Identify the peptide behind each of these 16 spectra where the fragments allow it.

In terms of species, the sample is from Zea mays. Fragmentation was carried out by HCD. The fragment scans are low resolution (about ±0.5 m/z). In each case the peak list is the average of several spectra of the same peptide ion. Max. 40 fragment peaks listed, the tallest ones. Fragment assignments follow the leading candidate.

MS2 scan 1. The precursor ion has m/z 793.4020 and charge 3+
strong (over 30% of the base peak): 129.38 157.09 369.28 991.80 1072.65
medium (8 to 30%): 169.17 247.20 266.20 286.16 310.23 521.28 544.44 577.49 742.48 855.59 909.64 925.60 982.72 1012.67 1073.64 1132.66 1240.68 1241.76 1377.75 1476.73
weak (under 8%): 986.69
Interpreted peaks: 1012.67 = y(8); 1240.68 = y(10); 1377.75 = y(11); 991.80 = y(17)^2+; 544.44 = b(5); 129.38 = y(1)-H2O; 982.72 = y(17)-H2O^2+; 266.20 = b(3)-H2O; 855.59 = b(9)-NH3; 157.09 = a(2); 1241.76 = y(10) isotope
Peptide: SPVIFIGTGEHIDEFEVFDVK
Reliability: 90%
Other candidates: -
Theoretical neutral mass: 2377.1842 Da
Matched intensity: 56%

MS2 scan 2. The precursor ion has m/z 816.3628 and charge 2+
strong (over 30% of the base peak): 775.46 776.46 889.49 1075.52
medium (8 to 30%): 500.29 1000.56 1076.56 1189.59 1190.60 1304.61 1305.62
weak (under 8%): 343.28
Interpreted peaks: 775.46 = y(6); 889.49 = y(7); 1075.52 = y(9); 1189.59 = y(10); 1304.61 = y(11); 1000.56 = y(8)-H2O; 776.46 = y(6) isotope; 1076.56 = y(9) isotope; 1190.60 = y(10) isotope; 1305.62 = y(11) isotope
Peptide: VDLDNGENPTWDEK
Reliability: 90%
Other candidates: -
Theoretical neutral mass: 1630.7111 Da
Matched intensity: 92%

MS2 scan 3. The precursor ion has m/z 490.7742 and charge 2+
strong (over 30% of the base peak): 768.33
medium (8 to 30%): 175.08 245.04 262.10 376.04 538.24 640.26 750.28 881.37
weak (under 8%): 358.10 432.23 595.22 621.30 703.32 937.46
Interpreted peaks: 175.08 = y(1); 262.10 = y(2); 538.24 = y(4); 768.33 = y(6); 881.37 = y(7); 245.04 = y(2)-NH3; 358.10 = y(3)-NH3; 621.30 = y(5)-H2O; 750.28 = y(6)-H2O
Peptide: VIETYISR
Reliability: 99%
Other candidates: -
Theoretical neutral mass: 979.5338 Da
Matched intensity: 86%

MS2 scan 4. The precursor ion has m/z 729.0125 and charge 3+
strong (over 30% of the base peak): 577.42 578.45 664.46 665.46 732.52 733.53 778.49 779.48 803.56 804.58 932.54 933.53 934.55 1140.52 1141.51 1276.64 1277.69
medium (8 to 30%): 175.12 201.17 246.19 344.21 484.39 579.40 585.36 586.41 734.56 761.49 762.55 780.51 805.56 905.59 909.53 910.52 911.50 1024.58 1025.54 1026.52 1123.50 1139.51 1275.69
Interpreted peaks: 175.12 = y(1); 246.19 = y(2); 577.42 = y(5); 664.46 = y(6); 779.48 = y(7); 910.52 = y(8); 1025.54 = y(9); 1140.52 = y(10); 484.39 = b(4); 585.36 = b(5); 732.52 = b(6); 803.56 = b(7); 932.54 = b(8); 1275.69 = b(11); 1123.50 = y(10)-NH3; 761.49 = b(13)^2+ or y(7)-H2O; 780.51 = y(7) isotope; 911.50 = y(8) isotope
Peptide: RVVETFAELDDMN(deam)SPSFAR
Reliability: 99%
Other candidates: -
Theoretical neutral mass: 2184.0157 Da
Matched intensity: 46%

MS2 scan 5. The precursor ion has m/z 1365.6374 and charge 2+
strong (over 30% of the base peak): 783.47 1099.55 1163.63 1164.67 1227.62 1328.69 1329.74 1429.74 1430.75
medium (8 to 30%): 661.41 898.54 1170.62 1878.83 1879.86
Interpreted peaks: 783.47 = y(6); 898.54 = y(7); 1099.55 = y(9); 1170.62 = y(10); 1227.62 = y(11); 1328.69 = y(12); 1429.74 = y(13); 1329.74 = y(12) isotope; 1430.75 = y(13) isotope
Peptide: VAEEVIFGQDNVTTGASNDFM(ox)QVSR
Reliability: 90%
Other candidates: -
Theoretical neutral mass: 2729.2603 Da
Matched intensity: 75%

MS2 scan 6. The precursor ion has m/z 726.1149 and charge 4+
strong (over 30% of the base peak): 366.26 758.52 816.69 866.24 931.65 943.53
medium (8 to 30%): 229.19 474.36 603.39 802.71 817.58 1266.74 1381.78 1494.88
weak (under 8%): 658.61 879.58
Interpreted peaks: 474.36 = y(4); 603.39 = y(5); 943.53 = y(9); 366.26 = b(3); 816.69 = b(14)^2+; 866.24 = b(15)^2+; 1381.78 = y(13)-H2O; 802.71 = y(22)-H2O^3+
Peptide: VHELGGPEVLRWEEVEVGEPGEGEIR
Reliability: 60%
Other candidates: -

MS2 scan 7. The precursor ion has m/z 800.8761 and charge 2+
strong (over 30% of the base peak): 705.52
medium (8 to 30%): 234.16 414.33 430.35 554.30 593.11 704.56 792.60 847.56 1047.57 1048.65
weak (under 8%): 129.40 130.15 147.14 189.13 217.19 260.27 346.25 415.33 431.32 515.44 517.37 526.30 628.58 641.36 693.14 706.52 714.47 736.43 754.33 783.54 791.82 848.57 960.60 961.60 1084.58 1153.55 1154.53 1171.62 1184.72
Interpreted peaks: 147.14 = y(1); 234.16 = y(2); 430.35 = y(4); 517.37 = y(5); 847.56 = y(8); 960.60 = y(9); 1047.57 = y(10); 1184.72 = y(11); 593.11 = y(11)^2+; 693.14 = y(13)^2+; 346.25 = b(3); 554.30 = b(5); 641.36 = b(6); 754.33 = b(7); 1084.58 = b(10); 1171.62 = b(11); 130.15 = y(1)-NH3; 515.44 = y(10)-H2O^2+; 736.43 = b(7)-H2O; 1153.55 = b(11)-H2O; 189.13 = a(2); 526.30 = a(5); 431.32 = y(4) isotope; 848.57 = y(8) isotope; 961.60 = y(9) isotope; 1048.65 = y(10) isotope
Peptide: SEEAHSISNESPVSK
Reliability: 99%
Other candidates: -
Theoretical neutral mass: 1599.7376 Da
Matched intensity: 51%

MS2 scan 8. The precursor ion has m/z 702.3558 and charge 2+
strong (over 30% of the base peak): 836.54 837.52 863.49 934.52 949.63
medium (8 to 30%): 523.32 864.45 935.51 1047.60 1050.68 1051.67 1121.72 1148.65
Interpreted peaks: 863.49 = y(8); 934.52 = y(9); 1047.60 = y(10); 1148.65 = y(11); 836.54 = y(9)-H3PO4; 949.63 = y(10)-H3PO4; 1050.68 = y(11)-H3PO4; 1121.72 = y(12)-H3PO4; 523.32 = b(6)-H2O; 864.45 = y(8) isotope; 935.51 = y(9) isotope; 1051.67 = y(11)-H3PO4 isotope
Peptide: SPATIAPAAGS(ph)PRK
Reliability: 90%
Other candidates: -
Theoretical neutral mass: 1402.6970 Da
Matched intensity: 91%

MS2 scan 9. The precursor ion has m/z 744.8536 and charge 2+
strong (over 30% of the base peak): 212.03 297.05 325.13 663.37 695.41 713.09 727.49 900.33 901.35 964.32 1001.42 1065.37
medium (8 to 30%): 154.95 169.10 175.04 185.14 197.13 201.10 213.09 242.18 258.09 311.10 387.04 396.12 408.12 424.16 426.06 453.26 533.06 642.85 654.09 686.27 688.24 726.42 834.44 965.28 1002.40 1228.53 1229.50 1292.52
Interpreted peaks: 175.04 = y(1); 964.32 = y(8); 1065.37 = y(9); 533.06 = y(9)^2+; 1292.52 = y(12); 695.41 = y(13)^2+; 197.13 = b(2); 311.10 = b(4); 424.16 = b(5); 686.27 = y(13)-H2O^2+; 169.10 = a(2); 396.12 = a(5); 965.28 = y(8) isotope
Peptide: VPGGLTPDEATEM(ox)R
Reliability: 90%
Other candidates: -
Theoretical neutral mass: 1487.6926 Da
Matched intensity: 35%
Organism: Zea mays

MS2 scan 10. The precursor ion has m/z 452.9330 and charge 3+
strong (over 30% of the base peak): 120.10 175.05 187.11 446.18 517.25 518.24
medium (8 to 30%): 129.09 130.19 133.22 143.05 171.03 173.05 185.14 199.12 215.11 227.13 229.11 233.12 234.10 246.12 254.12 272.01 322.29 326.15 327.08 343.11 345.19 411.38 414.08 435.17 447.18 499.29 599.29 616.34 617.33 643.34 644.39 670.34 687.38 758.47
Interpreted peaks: 175.05 = y(1); 246.12 = y(2); 345.19 = y(3); 173.05 = y(3)^2+; 446.18 = y(4); 517.25 = y(5); 616.34 = y(6); 687.38 = y(7); 758.47 = y(8); 215.11 = b(2); 599.29 = b(6); 670.34 = b(7); 229.11 = y(2)-NH3; 499.29 = y(5)-H2O; 187.11 = a(2); 447.18 = y(4) isotope; 518.24 = y(5) isotope; 617.33 = y(6) isotope
Peptide: TLIAEAAAVATVAR
Reliability: 99%
Other candidates: -
Theoretical neutral mass: 1355.7773 Da
Matched intensity: 58%

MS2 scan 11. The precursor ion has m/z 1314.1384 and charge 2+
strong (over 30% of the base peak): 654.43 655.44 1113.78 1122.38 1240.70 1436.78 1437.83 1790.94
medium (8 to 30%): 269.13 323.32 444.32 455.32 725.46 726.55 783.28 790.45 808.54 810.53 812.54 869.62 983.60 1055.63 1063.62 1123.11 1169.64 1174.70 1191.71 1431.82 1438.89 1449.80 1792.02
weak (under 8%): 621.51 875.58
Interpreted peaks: 654.43 = y(6); 725.46 = y(7); 812.54 = y(8); 869.62 = y(9); 983.60 = y(10); 1169.64 = y(12); 1240.70 = y(13); 1436.78 = y(15); 783.28 = y(16)^2+; 1122.38 = y(23)^2+; 1063.62 = b(11); 1191.71 = b(12); 323.32 = y(3)-H2O; 1174.70 = b(12)-NH3; 810.53 = a(9); 655.44 = y(6) isotope; 726.55 = y(7) isotope; 1437.83 = y(15) isotope
Peptide: SPVTPGNGQPQQPVADANGSAPSEPPK
Reliability: 90%
Other candidates: -
Theoretical neutral mass: 2626.2623 Da
Matched intensity: 68%

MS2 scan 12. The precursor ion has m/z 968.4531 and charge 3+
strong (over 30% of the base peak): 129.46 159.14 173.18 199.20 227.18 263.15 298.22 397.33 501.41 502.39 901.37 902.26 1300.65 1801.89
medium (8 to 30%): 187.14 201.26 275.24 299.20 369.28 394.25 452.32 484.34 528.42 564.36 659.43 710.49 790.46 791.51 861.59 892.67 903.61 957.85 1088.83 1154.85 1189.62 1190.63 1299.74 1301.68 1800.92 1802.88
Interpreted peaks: 275.24 = y(2); 501.41 = y(4); 861.59 = y(7); 1189.62 = y(10); 659.43 = y(11)^2+; 1800.92 = y(15); 901.37 = y(15)^2+; 957.85 = y(16)^2+; 1088.83 = y(18)^2+; 201.26 = b(2); 298.22 = b(3); 484.34 = y(4)-NH3; 1299.74 = y(11)-H2O; 1300.65 = y(11)-NH3; 710.49 = b(7)-H2O; 173.18 = a(2); 159.14 = Imm-W; 502.39 = y(4) isotope; 1190.63 = y(10) isotope; 1301.68 = y(11)-NH3 isotope
Peptide: SLPEAVMMMIPEAWQNDVNMDPEKK
Reliability: 90%
Other candidates: -
Theoretical neutral mass: 2902.3373 Da
Matched intensity: 54%

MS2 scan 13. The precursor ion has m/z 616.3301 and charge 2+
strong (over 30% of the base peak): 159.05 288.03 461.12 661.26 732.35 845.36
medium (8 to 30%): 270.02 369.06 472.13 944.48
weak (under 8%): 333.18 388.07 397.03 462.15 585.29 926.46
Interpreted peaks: 461.12 = y(5); 661.26 = y(7); 732.35 = y(8); 845.36 = y(9); 944.48 = y(10); 159.05 = b(2); 288.03 = b(3); 926.46 = y(10)-H2O; 270.02 = b(3)-H2O; 369.06 = b(4)-H2O; 472.13 = a(5); 462.15 = y(5) isotope
Peptide: TGEVIASIAEGGK
Reliability: 99%
Other candidates: -
Theoretical neutral mass: 1230.6456 Da
Matched intensity: 97%

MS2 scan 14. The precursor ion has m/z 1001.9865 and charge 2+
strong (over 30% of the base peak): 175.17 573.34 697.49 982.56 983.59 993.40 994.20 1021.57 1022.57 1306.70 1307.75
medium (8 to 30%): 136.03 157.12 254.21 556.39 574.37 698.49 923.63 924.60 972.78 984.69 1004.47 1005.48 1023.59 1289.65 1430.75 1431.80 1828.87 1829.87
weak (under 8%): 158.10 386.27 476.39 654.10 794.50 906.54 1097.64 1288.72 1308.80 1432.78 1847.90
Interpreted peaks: 175.17 = y(1); 697.49 = y(5); 982.56 = y(8); 1097.64 = y(9); 1430.75 = y(12); 254.21 = b(2); 573.34 = b(5); 906.54 = b(8); 1021.57 = b(9); 1306.70 = b(12); 654.10 = b(12)^2+; 1828.87 = b(16); 157.12 = y(1)-H2O; 386.27 = y(3)-NH3; 794.50 = y(6)-H2O; 556.39 = b(5)-NH3; 1004.47 = b(9)-NH3; 1288.72 = b(12)-H2O; 1289.65 = b(12)-NH3; 993.40 = prec-H2O^2+; 136.03 = Imm-Y; 574.37 = b(5) isotope; 698.49 = y(5) isotope; 983.59 = y(8) isotope; 1005.48 = b(9)-NH3 isotope; 1022.57 = b(9) isotope; 1307.75 = b(12) isotope; 1431.80 = y(12) isotope
Peptide: RPFGDAYVDGLDFFLDR
Reliability: 90%
Other candidates: -
Theoretical neutral mass: 2001.9585 Da
Matched intensity: 81%

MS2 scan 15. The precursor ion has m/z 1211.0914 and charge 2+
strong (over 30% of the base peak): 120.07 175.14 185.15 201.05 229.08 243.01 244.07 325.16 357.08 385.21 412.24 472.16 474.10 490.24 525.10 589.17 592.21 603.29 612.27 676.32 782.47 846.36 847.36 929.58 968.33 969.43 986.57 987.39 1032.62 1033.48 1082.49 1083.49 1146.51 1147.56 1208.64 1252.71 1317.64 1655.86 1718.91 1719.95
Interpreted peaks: 175.14 = y(1); 676.32 = y(6); 1032.62 = y(9); 1147.56 = y(10); 1317.64 = y(12); 1719.95 = y(16); 229.08 = b(2); 385.21 = b(4); 201.05 = a(2); 589.17 = b(6) or y(5); 846.36 = b(9) or y(8); 120.07 = Imm-F
Peptide: VEGVGFISGEEAVN(deam)WGLSGPM(ox)LR
Reliability: 90%
Other candidates: -
Theoretical neutral mass: 2420.1682 Da
Matched intensity: 34%
Organism: Zea mays

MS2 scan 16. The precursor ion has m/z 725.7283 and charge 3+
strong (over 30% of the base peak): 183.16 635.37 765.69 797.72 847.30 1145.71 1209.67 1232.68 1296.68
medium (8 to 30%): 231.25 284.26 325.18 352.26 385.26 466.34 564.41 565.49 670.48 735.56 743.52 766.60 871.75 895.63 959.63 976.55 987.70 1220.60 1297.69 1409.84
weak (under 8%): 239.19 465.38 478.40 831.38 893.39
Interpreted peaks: 635.37 = y(5); 1209.67 = y(10); 1296.68 = y(11); 1409.84 = y(12); 797.72 = y(14)^2+; 847.30 = y(15)^2+; 987.70 = y(18)^2+; 352.26 = b(4)-H2O; 465.38 = b(5)-H2O; 466.34 = b(5)-NH3; 564.41 = y(4) or b(6)-H2O; 1297.69 = y(11) isotope
Peptide: SNAPLVALLSPHQLVAQNM(ox)R
Reliability: 90%
Other candidates: -
Theoretical neutral mass: 2174.1630 Da
Matched intensity: 51%